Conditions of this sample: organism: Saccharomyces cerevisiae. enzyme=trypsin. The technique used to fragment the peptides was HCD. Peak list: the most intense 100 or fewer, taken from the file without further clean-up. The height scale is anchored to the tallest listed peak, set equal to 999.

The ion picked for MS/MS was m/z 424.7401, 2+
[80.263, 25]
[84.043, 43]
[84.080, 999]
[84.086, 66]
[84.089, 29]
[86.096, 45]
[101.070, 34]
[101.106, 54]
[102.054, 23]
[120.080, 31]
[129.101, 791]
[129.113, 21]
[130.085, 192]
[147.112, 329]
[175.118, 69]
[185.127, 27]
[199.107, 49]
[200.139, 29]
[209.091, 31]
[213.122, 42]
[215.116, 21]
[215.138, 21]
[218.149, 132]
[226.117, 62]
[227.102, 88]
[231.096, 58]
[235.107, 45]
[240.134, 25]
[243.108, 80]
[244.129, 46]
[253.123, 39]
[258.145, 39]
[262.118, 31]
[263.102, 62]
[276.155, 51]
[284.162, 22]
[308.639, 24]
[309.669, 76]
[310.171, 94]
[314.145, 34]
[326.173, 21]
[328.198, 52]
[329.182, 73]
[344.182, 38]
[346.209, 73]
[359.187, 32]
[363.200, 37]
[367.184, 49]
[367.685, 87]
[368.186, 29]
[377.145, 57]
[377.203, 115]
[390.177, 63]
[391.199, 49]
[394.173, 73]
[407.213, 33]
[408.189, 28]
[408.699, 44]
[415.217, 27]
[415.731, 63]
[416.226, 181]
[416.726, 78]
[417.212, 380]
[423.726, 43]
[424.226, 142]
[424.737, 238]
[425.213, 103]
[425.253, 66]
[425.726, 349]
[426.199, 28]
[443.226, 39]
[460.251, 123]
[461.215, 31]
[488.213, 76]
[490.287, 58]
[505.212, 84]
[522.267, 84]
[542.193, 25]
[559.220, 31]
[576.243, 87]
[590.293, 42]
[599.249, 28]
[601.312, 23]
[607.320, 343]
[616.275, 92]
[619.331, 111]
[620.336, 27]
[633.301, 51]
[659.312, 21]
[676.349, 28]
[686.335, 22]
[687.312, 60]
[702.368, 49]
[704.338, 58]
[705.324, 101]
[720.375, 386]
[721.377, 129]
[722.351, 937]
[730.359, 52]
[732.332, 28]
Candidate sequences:
* KTEITEK (confidence 0.99)
Modifications: none
Formula: C36H65N9O14
Theoretical neutral mass: 847.4651 Da
Explained intensity: 43%
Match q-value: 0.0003
Explained peaks:
  147.112 y1
  276.155 y2
  377.203 y3
  490.287 y4
  619.331 y5
  310.171 y5^2+
  720.375 y6
  359.187 b3
  702.368 b6
  129.101 y1-18
  130.085 y1-17
  258.145 y2-18
  601.312 y5-18
  213.122 b2-17
  101.106 a1
  415.731 precursor-18^2+
  416.226 precursor-17^2+
  424.737 precursor^2+
  326.173 internal TEI-18
  344.182 internal TEI
  84.043 imm(E-18)
  84.080 imm(K-17)
  86.096 imm(L/I)
  102.054 imm(E)
  416.726 precursor-17^2+ isotope
  620.336 y5 isotope
  721.377 y6 isotope
Likely co-fragmented peptide: KDFNQAK/2 at m/z 425.72, with y2 218.149, b2 244.129, y3 346.209, b3 391.199, y4 460.251, y5 607.320, b5 633.301, b6 704.338, y6 722.351